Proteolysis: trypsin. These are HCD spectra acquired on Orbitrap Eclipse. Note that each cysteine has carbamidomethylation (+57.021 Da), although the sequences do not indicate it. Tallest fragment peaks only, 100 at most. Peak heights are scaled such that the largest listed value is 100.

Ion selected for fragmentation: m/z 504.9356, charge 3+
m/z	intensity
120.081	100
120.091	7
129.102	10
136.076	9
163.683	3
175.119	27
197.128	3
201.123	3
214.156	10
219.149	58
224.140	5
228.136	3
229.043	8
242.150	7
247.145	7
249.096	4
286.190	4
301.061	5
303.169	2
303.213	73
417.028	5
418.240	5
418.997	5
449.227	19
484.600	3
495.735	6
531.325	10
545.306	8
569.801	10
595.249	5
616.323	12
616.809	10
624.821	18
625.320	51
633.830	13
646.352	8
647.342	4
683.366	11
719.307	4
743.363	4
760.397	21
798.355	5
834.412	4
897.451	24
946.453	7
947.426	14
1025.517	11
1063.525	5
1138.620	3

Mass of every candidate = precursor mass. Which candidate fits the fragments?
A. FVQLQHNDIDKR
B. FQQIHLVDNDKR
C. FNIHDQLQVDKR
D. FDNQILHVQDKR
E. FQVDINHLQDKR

Choose A, FVQLQHNDIDKR.

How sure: secure, 99%
Assigned peaks:
F immonium: 120.081
y2: 303.213
a2: 219.149
y10-NH3(2+): 625.320
y1: 175.119
y7: 897.451
y6: 760.397
y7(2+): 449.227
y10-H2O(2+): 624.821
y10(2+): 633.830
y8: 1025.517
y11(2+): 683.366
y9(2+): 569.801
internal QL-CO: 214.156
y4: 531.325
y5: 646.352
b2: 247.145
internal QL: 242.150
y3: 418.240
y2-NH3: 286.190
y6-NH3: 743.363
internal VQ: 228.136